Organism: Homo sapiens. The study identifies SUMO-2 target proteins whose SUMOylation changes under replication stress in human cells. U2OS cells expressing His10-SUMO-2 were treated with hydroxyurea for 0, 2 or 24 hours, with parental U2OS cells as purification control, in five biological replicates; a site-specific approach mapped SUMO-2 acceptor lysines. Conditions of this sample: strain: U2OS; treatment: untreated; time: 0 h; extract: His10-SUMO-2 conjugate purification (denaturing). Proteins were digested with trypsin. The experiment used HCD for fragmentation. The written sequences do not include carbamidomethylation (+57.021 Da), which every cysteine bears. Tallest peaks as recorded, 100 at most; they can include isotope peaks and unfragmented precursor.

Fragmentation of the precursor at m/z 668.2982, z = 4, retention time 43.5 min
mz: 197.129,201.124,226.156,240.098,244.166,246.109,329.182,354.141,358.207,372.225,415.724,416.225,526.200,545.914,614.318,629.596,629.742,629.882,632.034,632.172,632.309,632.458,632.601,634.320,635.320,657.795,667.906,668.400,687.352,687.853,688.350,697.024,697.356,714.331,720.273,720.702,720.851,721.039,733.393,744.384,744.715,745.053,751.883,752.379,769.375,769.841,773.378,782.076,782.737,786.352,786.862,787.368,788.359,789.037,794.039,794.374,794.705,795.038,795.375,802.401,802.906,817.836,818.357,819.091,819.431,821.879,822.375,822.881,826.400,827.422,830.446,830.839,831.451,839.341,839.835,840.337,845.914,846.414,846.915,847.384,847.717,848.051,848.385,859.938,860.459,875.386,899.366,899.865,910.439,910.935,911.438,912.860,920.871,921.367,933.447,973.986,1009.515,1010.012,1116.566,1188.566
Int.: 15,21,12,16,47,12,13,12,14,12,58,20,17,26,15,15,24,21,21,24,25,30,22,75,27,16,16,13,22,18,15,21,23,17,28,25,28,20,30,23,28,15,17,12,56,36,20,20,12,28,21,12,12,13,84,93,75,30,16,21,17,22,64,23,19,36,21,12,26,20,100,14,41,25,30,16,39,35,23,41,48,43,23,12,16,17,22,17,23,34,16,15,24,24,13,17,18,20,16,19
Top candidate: [Carbamyl]-SCSDRAMESTESRHYPVFENPK (confident, 99%)
Modifications: carbamylation on the N-terminus
Mass error: +1.4 ppm
Matched intensity: 50%
Backbone bonds with an ion: 14 of 21
Precursor neutral mass: 2669.164 Da
Peak labels:
y2-18: 226.156
y2: 244.166
y3: 358.207
y7^2+: 415.724
y7^2+ isotope: 416.225
y5: 634.320
y5 isotope: 635.320
y11^2+: 687.352
y11^2+ isotope: 687.853
y11^2+ 2nd isotope: 688.350
b6: 720.273
y6: 733.393
y12^2+: 751.883
y12^2+ isotope: 752.379
y20^3+: 794.039
y20^3+ isotope: 794.374
y20^3+ 2nd isotope: 794.705
y20^3+ 3rd isotope: 795.038
y13^2+: 802.401
y13^2+ isotope: 802.906
y7: 830.446
y7 isotope: 831.451
b14^2+: 839.341
b14^2+ isotope: 839.835
b14^2+ 2nd isotope: 840.337
y14^2+: 845.914
y14^2+ isotope: 846.414
y14^2+ 2nd isotope: 846.915
y21^3+: 847.384
y21^3+ isotope: 847.717
y21^3+ 2nd isotope: 848.051
y21^3+ 3rd isotope: 848.385
y15^2+: 910.439
y15^2+ isotope: 910.935
y15^2+ 2nd isotope: 911.438
b15^2+: 920.871
b15^2+ isotope: 921.367